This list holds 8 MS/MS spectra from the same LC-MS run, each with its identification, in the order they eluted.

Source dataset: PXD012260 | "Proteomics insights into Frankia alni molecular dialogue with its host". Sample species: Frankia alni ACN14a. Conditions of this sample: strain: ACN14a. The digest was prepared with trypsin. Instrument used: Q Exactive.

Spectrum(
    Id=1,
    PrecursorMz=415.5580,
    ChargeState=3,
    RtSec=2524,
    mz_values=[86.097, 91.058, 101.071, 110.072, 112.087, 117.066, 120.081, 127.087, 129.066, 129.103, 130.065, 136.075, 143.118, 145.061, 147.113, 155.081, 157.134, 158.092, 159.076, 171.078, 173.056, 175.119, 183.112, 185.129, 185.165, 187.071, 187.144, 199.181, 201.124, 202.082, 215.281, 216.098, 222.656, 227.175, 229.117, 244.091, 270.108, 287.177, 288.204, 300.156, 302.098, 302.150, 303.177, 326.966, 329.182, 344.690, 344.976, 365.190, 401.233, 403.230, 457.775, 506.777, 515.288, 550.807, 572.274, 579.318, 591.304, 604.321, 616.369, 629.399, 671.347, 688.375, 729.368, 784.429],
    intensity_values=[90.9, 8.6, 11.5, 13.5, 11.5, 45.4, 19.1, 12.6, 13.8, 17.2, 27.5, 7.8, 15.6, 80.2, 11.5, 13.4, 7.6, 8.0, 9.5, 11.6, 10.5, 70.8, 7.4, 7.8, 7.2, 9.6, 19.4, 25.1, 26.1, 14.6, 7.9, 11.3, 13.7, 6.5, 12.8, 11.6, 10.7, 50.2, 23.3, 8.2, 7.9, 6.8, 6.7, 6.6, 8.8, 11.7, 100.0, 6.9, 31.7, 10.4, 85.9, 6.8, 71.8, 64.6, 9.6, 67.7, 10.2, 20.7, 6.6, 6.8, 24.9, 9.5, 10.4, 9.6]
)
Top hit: SGADLIDELRR
Chance of being right: 0.99
Calculated monoisotopic mass: 1243.6521 Da; Bonds covered: 9 of 10; Organism: Frankia alni
Fragment annotation:
| m/z | ion |
|---|---|
| 175.119 | y1 |
| 222.656 | y3(2+) |
| 287.177 | y4(2+) |
| 688.375 | y5 |
| 344.690 | y5(2+) |
| 401.233 | y6(2+) |
| 457.775 | y7(2+) |
| 515.288 | y8(2+) |
| 550.807 | y9(2+) |
| 579.318 | y10(2+) |
| 145.061 | b2 |
| 216.098 | b3 |
| 158.092 | y1-NH3 |
| 671.347 | y5-NH3 |
| 784.429 | y6-NH3 |
| 506.777 | y8-NH3(2+) |
| 117.066 | a2 |
| 101.071 | GA-CO internal |
| 129.066 | GA internal |
| 159.076 | AD-CO internal |
| 187.071 | AD internal |
| 199.181 | LI-CO internal |
| 201.124 | DL-CO internal |
| 227.175 | LI internal |
| 229.117 | DL internal |
| 244.091 | GAD internal |
| 300.156 | ADL internal |
| 86.097 | imm L/I |
| 112.087 | imm R-NH3 |

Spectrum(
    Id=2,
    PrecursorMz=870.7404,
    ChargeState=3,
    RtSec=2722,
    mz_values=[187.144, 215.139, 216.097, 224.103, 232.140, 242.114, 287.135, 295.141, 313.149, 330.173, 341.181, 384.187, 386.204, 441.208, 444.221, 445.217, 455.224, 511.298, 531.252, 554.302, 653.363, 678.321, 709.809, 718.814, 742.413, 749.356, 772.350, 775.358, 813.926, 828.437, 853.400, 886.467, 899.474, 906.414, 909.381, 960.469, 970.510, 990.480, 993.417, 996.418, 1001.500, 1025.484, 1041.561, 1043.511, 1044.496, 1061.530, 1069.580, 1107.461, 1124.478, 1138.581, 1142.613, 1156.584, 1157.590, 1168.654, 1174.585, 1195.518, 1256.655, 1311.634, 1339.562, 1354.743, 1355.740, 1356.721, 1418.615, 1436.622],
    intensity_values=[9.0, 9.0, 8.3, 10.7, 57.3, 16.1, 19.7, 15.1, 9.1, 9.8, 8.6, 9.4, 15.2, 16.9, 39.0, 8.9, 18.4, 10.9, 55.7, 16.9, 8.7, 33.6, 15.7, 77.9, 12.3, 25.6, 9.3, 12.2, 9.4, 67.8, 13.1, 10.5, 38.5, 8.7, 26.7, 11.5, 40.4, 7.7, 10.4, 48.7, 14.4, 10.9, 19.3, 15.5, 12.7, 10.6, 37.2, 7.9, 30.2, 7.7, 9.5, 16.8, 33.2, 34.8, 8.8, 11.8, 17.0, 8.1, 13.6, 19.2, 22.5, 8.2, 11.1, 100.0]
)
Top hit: LTDAGSGSTVATLPGSAQSC[Carbamidomethyl]AFSPDGR
Chance of being right: 0.99
Calculated monoisotopic mass: 2609.2028 Da; Bonds covered: 14 of 26; Organism: Frankia alni
Fragment annotation:
| m/z | ion |
|---|---|
| 232.140 | y2 |
| 444.221 | y4 |
| 531.252 | y5 |
| 678.321 | y6 |
| 749.356 | y7 |
| 909.381 | y8 |
| 996.418 | y9 |
| 1124.478 | y10 |
| 1195.518 | y11 |
| 1339.562 | y13 |
| 1436.622 | y14 |
| 718.814 | y14(2+) |
| 775.358 | y15(2+) |
| 215.139 | b2 |
| 960.469 | b11 |
| 1174.585 | b13 |
| 1107.461 | y10-NH3 |
| 1418.615 | y14-H2O |
| 709.809 | y14-H2O(2+) |
| 772.350 | b9-H2O |
| 1156.584 | b13-H2O |
| 187.144 | a2 |
| 224.103 | PGS-H2O internal |
| 242.114 | PGS internal |
| 313.149 | PGSA internal |
| 441.208 | PGSAQ internal |
Probable second peptide in the scan: SGAAVSVVVAAPGYPAAPR [z=2] - b3 216.097, b4 287.135, b5 386.204, y5 511.298, y8 828.437, y9 899.474, y10 970.510, y11 1069.580, y12 1168.654, y14 1354.743

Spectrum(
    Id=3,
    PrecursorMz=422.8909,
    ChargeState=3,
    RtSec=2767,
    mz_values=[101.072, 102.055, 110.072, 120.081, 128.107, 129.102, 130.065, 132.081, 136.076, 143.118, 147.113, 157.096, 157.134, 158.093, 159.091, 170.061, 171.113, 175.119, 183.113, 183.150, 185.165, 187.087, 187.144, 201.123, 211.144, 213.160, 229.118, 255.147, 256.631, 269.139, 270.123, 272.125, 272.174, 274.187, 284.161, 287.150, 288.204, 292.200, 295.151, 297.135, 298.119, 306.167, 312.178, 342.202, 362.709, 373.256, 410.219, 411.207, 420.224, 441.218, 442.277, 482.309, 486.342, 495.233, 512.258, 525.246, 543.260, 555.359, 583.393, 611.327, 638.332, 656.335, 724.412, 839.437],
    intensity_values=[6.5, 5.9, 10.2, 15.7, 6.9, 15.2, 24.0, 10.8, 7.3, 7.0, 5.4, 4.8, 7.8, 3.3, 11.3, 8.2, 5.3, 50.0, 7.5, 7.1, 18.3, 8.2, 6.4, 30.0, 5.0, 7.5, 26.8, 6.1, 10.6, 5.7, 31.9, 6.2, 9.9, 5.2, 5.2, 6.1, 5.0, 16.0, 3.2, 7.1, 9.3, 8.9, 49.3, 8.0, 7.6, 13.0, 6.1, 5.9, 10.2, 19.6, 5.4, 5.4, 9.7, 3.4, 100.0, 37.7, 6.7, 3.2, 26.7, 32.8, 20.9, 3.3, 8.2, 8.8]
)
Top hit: QWLDLVAEHR
Chance of being right: 0.99
Calculated monoisotopic mass: 1265.6517 Da; Bonds covered: 7 of 9; Organism: Frankia alni
Fragment annotation:
| m/z | ion |
|---|---|
| 175.119 | y1 |
| 312.178 | y2 |
| 441.218 | y3 |
| 512.258 | y4 |
| 256.631 | y4(2+) |
| 611.327 | y5 |
| 306.167 | y5(2+) |
| 724.412 | y6 |
| 362.709 | y6(2+) |
| 839.437 | y7 |
| 420.224 | y7(2+) |
| 543.260 | b4 |
| 656.335 | b5 |
| 158.093 | y1-NH3 |
| 295.151 | y2-NH3 |
| 495.233 | y4-NH3 |
| 297.135 | b2-H2O |
| 298.119 | b2-NH3 |
| 410.219 | b3-H2O |
| 411.207 | b3-NH3 |
| 525.246 | b4-H2O |
| 638.332 | b5-H2O |
| 101.072 | a1 |
| 287.150 | a2 |
| 143.118 | VA-CO internal |
| 171.113 | VA internal |
| 185.165 | LV-CO internal |
| 201.123 | LD-CO internal |
| 213.160 | LV internal |
| 229.118 | LD internal |
| 342.202 | LDL internal |
| 102.055 | imm E |
| 110.072 | imm H |
| 159.091 | imm W |

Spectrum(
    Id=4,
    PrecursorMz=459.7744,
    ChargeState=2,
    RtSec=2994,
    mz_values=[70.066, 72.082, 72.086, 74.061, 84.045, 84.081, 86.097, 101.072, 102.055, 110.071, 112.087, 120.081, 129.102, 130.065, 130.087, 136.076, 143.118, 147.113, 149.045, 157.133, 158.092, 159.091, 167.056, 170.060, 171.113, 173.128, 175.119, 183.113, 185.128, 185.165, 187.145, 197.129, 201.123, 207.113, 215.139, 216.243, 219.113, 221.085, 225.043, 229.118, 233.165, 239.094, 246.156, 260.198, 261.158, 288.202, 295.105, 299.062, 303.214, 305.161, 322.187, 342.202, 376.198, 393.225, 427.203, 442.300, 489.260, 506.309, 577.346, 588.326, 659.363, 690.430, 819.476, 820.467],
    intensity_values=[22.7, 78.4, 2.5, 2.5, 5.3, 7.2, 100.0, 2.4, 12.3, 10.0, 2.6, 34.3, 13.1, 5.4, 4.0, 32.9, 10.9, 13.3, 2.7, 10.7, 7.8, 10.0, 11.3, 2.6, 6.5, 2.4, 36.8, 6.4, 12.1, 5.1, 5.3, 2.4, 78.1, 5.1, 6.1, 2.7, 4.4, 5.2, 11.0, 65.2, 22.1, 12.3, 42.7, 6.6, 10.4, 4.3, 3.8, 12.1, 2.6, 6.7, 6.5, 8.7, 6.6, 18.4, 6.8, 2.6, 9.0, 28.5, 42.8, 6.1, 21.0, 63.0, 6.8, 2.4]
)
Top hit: VELAIAFR
Chance of being right: 0.99
Calculated monoisotopic mass: 917.5335 Da; Bonds covered: 7 of 7; Organism: Frankia alni
Fragment annotation:
| m/z | ion |
|---|---|
| 175.119 | y1 |
| 322.187 | y2 |
| 393.225 | y3 |
| 506.309 | y4 |
| 577.346 | y5 |
| 690.430 | y6 |
| 819.476 | y7 |
| 229.118 | b2 |
| 342.202 | b3 |
| 158.092 | y1-NH3 |
| 305.161 | y2-NH3 |
| 376.198 | y3-NH3 |
| 201.123 | a2 |
| 157.133 | LA-CO internal |
| 185.128 | LA internal |
| 219.113 | AF internal |
| 72.082 | imm V |
| 84.045 | imm E-H2O |
| 86.097 | imm L/I |
| 102.055 | imm E |
| 112.087 | imm R-NH3 |
| 120.081 | imm F |

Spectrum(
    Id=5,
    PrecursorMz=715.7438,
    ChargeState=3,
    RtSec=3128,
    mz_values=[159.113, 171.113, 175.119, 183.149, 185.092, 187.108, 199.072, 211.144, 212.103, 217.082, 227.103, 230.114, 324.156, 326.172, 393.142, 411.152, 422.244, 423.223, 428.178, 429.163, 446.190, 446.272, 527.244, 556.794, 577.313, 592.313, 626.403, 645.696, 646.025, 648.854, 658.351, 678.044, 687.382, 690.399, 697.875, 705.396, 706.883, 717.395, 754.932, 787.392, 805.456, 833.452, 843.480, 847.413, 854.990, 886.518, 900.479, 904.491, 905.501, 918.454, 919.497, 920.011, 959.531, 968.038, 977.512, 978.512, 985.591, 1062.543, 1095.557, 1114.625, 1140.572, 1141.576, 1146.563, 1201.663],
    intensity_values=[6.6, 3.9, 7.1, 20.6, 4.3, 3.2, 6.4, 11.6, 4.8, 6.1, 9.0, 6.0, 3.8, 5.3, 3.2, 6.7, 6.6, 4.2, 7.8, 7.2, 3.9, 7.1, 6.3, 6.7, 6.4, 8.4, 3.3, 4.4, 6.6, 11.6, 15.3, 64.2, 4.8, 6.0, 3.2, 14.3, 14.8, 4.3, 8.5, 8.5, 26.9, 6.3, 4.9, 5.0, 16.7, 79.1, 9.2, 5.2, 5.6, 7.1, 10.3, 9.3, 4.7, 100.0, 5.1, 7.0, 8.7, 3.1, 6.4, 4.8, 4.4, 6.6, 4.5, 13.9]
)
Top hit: LPPEVTVLLAPGDRPSTAVGR
Chance of being right: 0.90
Calculated monoisotopic mass: 2144.1954 Da; Bonds covered: 12 of 20; Organism: Frankia alni
Fragment annotation:
| m/z | ion |
|---|---|
| 175.119 | y1 |
| 687.382 | y7 |
| 843.480 | y8 |
| 422.244 | y8(2+) |
| 556.794 | y11(2+) |
| 592.313 | y12(2+) |
| 648.854 | y13(2+) |
| 705.396 | y14(2+) |
| 754.932 | y15(2+) |
| 805.456 | y16(2+) |
| 854.990 | y17(2+) |
| 968.038 | y19(2+) |
| 645.696 | y19(3+) |
| 678.044 | y20(3+) |
| 211.144 | b2 |
| 1095.557 | y11-NH3 |
| 959.531 | y19-NH3(2+) |
| 183.149 | a2 |
| 324.156 | PPE internal |
| 326.172 | PEV internal |
| 423.223 | PPEV internal |
| 646.025 | y19(3+) iso1 |
Probable second peptide in the scan: QTSEVPVIMLTGR [z=2] - b2 230.114, b4 446.190, y4 446.272, y5 577.313, y6 690.399, y8 886.518, y9 985.591, y10 1114.625, y11 1201.663

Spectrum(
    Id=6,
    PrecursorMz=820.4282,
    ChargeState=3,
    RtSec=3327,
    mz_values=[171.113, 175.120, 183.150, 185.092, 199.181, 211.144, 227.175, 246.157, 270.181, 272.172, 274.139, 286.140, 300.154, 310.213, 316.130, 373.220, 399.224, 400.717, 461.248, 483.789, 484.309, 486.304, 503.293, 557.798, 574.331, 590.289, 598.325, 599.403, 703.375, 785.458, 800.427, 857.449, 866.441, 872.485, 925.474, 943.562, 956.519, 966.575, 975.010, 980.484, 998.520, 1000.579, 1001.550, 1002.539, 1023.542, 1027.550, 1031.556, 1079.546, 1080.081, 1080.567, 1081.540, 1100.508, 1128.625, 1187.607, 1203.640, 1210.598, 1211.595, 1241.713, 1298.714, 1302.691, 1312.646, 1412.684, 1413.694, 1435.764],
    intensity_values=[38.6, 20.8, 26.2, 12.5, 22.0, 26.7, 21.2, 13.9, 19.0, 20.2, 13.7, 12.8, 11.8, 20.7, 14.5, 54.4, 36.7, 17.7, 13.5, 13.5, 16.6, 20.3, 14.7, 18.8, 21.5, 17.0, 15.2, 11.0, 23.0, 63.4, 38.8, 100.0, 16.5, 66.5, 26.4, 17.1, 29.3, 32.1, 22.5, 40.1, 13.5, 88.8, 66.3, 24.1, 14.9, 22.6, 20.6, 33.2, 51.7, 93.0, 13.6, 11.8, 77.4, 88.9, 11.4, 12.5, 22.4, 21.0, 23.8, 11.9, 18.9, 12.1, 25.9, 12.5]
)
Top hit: AVVAEAGVGGFNTVWESPTTLPTR
Chance of being right: 0.90
Calculated monoisotopic mass: 2458.2492 Da; Bonds covered: 9 of 23; Organism: Frankia alni
Fragment annotation:
| m/z | ion |
|---|---|
| 175.120 | y1 |
| 373.220 | y3 |
| 486.304 | y4 |
| 785.458 | y7 |
| 872.485 | y8 |
| 1187.607 | y10 |
| 171.113 | b2 |
| 270.181 | b3 |
| 598.325 | b7 |
| 286.140 | SPT internal |
| 300.154 | VAE internal |
| 399.224 | VVAE internal |

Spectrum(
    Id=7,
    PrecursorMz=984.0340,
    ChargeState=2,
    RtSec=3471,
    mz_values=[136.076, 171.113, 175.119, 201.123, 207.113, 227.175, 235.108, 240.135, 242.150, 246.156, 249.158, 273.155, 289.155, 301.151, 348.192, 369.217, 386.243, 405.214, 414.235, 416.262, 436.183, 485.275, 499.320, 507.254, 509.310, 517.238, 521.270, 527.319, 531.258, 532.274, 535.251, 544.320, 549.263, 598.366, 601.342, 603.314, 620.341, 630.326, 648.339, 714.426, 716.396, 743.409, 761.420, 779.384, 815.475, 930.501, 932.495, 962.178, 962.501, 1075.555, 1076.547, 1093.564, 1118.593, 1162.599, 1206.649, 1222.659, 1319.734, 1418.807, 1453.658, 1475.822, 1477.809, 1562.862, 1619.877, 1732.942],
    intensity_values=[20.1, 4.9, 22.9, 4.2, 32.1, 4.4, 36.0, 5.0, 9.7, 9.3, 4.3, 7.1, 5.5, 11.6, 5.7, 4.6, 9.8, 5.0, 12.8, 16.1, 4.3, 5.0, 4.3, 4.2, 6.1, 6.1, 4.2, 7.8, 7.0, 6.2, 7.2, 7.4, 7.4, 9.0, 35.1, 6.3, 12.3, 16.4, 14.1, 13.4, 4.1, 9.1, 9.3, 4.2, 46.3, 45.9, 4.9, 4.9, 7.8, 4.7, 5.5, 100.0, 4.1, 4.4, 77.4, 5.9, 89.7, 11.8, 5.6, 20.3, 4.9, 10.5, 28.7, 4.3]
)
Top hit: AYIGSGVLLYDTLGQGLAR
Chance of being right: 0.99
Calculated monoisotopic mass: 1966.0524 Da; Bonds covered: 16 of 18; Organism: Frankia alni
Fragment annotation:
| m/z | ion |
|---|---|
| 175.119 | y1 |
| 246.156 | y2 |
| 416.262 | y4 |
| 544.320 | y5 |
| 601.342 | y6 |
| 714.426 | y7 |
| 815.475 | y8 |
| 930.501 | y9 |
| 1093.564 | y10 |
| 1206.649 | y11 |
| 1319.734 | y12 |
| 1418.807 | y13 |
| 1475.822 | y14 |
| 1562.862 | y15 |
| 1619.877 | y16 |
| 235.108 | b2 |
| 348.192 | b3 |
| 405.214 | b4 |
| 549.263 | b6 |
| 648.339 | b7 |
| 761.420 | b8 |
| 1075.555 | y10-H2O |
| 1076.547 | y10-NH3 |
| 531.258 | b6-H2O |
| 630.326 | b7-H2O |
| 743.409 | b8-H2O |
| 207.113 | a2 |
| 521.270 | a6 |
| 620.341 | a7 |
| 171.113 | IG internal |
| 227.175 | LL internal |
| 242.150 | GLA internal |
| 301.151 | GSGV internal |
| 136.076 | imm Y |

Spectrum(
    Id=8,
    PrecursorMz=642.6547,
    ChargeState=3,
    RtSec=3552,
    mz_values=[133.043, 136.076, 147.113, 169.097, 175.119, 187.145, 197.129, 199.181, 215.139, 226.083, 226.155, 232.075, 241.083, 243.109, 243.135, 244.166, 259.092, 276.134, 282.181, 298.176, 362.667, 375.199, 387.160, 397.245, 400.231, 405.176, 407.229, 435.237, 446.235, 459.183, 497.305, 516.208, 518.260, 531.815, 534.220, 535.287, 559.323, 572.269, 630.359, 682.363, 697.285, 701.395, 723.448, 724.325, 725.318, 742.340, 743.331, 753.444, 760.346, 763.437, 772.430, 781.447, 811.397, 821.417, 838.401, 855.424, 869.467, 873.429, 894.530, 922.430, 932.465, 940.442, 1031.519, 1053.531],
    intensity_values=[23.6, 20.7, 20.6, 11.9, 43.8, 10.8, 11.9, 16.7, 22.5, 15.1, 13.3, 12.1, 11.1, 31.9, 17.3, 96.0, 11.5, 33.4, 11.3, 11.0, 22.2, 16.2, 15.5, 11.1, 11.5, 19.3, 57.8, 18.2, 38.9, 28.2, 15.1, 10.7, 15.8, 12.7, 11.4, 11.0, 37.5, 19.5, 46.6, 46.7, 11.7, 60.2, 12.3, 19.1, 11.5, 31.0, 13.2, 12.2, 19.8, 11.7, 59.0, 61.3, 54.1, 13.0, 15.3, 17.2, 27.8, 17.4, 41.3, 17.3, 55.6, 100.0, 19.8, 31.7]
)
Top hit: NQTDITSLIEEFQYPK
Chance of being right: 0.99
Calculated monoisotopic mass: 1924.9418 Da; Bonds covered: 12 of 15; Organism: Frankia alni
Fragment annotation:
| m/z | ion |
|---|---|
| 147.113 | y1 |
| 244.166 | y2 |
| 407.229 | y3 |
| 535.287 | y4 |
| 682.363 | y5 |
| 811.397 | y6 |
| 940.442 | y7 |
| 1053.531 | y8 |
| 243.109 | b2 |
| 459.183 | b4 |
| 572.269 | b5 |
| 760.346 | b7 |
| 873.429 | b8 |
| 226.155 | y2-H2O |
| 518.260 | y4-NH3 |
| 922.430 | y7-H2O |
| 226.083 | b2-NH3 |
| 742.340 | b7-H2O |
| 855.424 | b8-H2O |
| 187.145 | IT-CO internal |
| 197.129 | IT-H2O internal |
| 215.139 | IT internal |
| 241.083 | EE-H2O internal |
| 243.135 | IE internal |
| 259.092 | EE internal |
| 276.134 | FQ internal |
| 405.176 | EFQ internal |
| 534.220 | EEFQ internal |
| 136.076 | imm Y |
Probable second peptide in the scan: TPVVLDGVIVC[Carbamidomethyl]AAALAAER [z=3] - y1 175.119, b3 298.176, y3 375.199, b4 397.245, y4 446.235, y5 559.323, y6 630.359, y7 701.395, y8 772.430, b8 781.447, b9 894.530, y9 932.465